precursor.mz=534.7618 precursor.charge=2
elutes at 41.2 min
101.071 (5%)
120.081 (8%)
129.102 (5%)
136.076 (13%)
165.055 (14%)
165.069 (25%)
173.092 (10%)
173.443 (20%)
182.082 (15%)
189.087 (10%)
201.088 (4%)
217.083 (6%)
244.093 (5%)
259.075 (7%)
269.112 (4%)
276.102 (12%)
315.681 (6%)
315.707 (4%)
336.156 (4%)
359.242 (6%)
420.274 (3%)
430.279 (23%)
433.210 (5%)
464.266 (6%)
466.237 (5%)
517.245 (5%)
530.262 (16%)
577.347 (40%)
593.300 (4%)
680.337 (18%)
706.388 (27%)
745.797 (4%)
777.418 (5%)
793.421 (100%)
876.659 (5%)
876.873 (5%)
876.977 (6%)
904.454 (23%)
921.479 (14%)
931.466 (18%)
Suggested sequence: M(ox)QSEFAARL, 0.99
Molecular formula: C45H73N13O15S
Calculated mass: 1067.5070 Da
Precursor error: +1.9 ppm
Intensity explained: 55%
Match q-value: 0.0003
From protein: Golgin subfamily A member 5 (GOLGA5, Q8TBA6)
Location: 371-379
Species: Homo sapiens
Observed mass: 1067.509 Da
Ions assigned: 101.071 is Q immonium, 120.081 is F immonium, 189.087 is internal-SE-CO, 217.083 is internal-SE, 259.075 is b2-NH3+, 276.102 is b2+, 359.242 is y3+, 430.279 is y4+, 577.347 is y5+, 706.388 is y6+, 793.421 is y7+, 904.454 is y8-NH3+, 921.479 is y8+

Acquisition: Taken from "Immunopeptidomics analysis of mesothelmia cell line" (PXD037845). Sample: Homo sapiens. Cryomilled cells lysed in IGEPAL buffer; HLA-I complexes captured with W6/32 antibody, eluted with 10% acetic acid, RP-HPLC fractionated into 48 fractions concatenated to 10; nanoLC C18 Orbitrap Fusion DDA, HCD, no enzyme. Enzyme: none (no digestion step). Mass spectrometer: Orbitrap Fusion.